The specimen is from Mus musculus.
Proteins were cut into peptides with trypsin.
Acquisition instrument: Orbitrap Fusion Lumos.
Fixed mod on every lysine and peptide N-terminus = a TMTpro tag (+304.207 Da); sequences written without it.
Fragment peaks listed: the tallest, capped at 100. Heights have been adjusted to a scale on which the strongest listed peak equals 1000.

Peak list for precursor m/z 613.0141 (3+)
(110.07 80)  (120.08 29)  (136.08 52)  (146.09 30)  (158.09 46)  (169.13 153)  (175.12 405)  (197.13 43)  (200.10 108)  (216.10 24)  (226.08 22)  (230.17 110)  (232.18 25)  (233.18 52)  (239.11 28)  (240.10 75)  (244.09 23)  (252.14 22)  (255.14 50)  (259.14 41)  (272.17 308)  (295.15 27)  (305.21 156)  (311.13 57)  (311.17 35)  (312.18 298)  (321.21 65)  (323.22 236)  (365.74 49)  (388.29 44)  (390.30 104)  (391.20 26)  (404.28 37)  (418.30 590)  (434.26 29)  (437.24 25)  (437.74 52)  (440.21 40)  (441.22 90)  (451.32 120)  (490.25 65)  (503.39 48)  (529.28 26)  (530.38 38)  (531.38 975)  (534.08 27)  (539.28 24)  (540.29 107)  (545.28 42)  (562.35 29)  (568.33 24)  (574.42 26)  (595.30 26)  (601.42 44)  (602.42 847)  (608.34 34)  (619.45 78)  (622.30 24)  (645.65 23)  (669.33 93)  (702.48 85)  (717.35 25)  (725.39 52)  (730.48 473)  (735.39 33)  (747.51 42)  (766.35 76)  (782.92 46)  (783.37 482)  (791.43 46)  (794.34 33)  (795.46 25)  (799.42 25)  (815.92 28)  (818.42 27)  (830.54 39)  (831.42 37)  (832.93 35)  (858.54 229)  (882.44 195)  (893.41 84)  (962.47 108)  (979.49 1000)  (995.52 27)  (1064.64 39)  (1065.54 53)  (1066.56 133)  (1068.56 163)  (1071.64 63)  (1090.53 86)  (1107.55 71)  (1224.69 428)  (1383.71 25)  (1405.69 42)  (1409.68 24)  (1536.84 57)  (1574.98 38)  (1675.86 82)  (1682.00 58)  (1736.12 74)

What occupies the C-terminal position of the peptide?
Arginine, i.e. R.

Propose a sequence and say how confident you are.
  LIAQQPVNEVEHR	0.99

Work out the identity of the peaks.
175.12 = y1 | 312.18 = y2 | 441.22 = y3 | 540.29 = y4 | 669.33 = y5 | 783.37 = y6 | 882.44 = y7 | 979.49 = y8 | 490.25 = y8(2+) | 1107.55 = y9 | 418.30 = b1 | 531.38 = b2 | 602.42 = b3 | 730.48 = b4 | 858.54 = b5 | 158.09 = y1-17 | 295.15 = y2-17 | 766.35 = y6-17 | 962.47 = y8-17 | 1090.53 = y9-17 | 545.28 = y9-18(2+) | 390.30 = a1 | 503.39 = a2 | 574.42 = a3 | 702.48 = a4 | 830.54 = a5 | 169.13 = int(PV-28) | 197.13 = int(PV) | 200.10 = int(AQ) | 216.10 = int(NE-28) | 226.08 = int(NE-18) | 244.09 = int(NE) | 311.17 = int(PVN) | 440.21 = int(PVNE) | 539.28 = int(PVNEV) | 110.07 = immonium H | 305.21 = cleaved tag